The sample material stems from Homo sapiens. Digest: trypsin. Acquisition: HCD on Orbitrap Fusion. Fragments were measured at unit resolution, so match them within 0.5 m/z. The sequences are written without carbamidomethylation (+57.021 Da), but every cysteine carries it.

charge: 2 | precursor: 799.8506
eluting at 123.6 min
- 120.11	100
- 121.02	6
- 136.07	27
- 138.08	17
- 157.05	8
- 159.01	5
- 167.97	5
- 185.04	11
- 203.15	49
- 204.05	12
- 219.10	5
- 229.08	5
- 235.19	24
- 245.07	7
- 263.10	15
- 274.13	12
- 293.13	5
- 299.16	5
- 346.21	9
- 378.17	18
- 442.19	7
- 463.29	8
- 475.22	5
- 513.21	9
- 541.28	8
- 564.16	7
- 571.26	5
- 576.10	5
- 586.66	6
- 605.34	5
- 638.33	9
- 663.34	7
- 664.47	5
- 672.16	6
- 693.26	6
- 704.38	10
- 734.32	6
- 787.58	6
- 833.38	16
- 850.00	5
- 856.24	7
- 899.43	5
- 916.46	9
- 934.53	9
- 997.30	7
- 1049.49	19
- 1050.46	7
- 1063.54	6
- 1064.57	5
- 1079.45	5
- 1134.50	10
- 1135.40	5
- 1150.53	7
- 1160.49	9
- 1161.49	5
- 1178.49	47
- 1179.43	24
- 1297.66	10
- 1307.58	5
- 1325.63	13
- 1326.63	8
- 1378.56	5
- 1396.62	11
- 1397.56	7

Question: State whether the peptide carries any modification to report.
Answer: Nope.

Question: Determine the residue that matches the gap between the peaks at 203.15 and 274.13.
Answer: The difference is 70.98, which corresponds to alanine (A), residue mass 71.04.

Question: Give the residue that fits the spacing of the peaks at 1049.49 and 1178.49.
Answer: Difference 129.00, in line with glutamate (E) (residue mass 129.04).

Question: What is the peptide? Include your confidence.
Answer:
1. VYDYYETDEFAIA, 99%

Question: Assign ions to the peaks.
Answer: 120.11 immonium F, 203.15 y2, 1178.49 b9, 136.07 immonium Y, 1179.43 b9 iso1, 235.19 a2, 1049.49 b8, 378.17 b3, 833.38 b6, 263.10 b2, 1325.63 b10, 274.13 y3, 1396.62 b11, 704.38 b5, 916.46 b7-H2O, 1160.49 b9-H2O, 513.21 a4, 934.53 b7, 1326.63 b10 iso1, 541.28 b4, 1050.46 b8 iso1, 245.07 b2-H2O, 1150.53 a9, 1397.56 b11 iso1, 1378.56 b11-H2O, 1307.58 b10-H2O

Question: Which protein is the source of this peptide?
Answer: Alpha-2-macroglobulin (A2M, P01023), residues 1449 to 1461.

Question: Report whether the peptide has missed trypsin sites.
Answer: None were missed.

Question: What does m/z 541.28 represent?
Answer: The ion at m/z 541.28 is b4, corresponding to the first 4 residues (VYDY), charge 1+.